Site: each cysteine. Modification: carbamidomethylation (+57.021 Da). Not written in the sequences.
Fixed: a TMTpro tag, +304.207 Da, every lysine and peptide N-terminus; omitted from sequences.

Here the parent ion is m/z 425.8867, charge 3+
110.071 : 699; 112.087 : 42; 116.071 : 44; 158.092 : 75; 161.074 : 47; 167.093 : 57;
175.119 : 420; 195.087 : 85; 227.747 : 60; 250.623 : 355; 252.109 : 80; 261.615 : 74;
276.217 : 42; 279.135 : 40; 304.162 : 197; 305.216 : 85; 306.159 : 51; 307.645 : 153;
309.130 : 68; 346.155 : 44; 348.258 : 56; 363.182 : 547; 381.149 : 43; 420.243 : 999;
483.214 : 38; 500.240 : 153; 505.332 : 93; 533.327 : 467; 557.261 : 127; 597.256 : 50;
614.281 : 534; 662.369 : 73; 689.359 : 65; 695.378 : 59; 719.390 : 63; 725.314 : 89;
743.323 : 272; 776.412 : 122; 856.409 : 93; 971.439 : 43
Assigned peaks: 175.119 is y1; 306.159 is y2; 363.182 is y3; 500.240 is y4; 250.623 is y4²⁺; 557.261 is y5; 279.135 is y5²⁺; 614.281 is y6; 307.645 is y6²⁺; 743.323 is y7; 856.409 is y8; 420.243 is b1; 533.327 is b2; 662.369 is b3; 719.390 is b4; 776.412 is b5; 158.092 is y1-NH3; 346.155 is y3-NH3; 483.214 is y4-NH3; 597.256 is y6-NH3; 725.314 is y7-H2O; 505.332 is a2; 167.093 is GH-CO internal; 195.087 is GH internal; 252.109 is GGH internal; 309.130 is GGHG internal; 381.149 is EGGH internal; 110.071 is immonium H; 112.087 is immonium R-NH3; 305.216 is cleaved tag
Likeliest peptide: DLEGGHGMR [near certain, 99%]
PTMs: only the fixed ones
Precursor mass error: +1.6 ppm
Share of listed intensity explained: 90%
Cleavages seen: 8 of 8
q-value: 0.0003
Neutral mass: 1274.638 Da
Stretches of unproven order: none

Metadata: The analysed material came from Homo sapiens. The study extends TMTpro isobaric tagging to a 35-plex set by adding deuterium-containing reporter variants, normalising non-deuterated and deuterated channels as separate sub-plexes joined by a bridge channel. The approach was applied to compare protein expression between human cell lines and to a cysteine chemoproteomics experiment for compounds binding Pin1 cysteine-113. Recorded for this sample: material: cells. The proteins underwent trypsin digestion. The fragments were produced by HCD.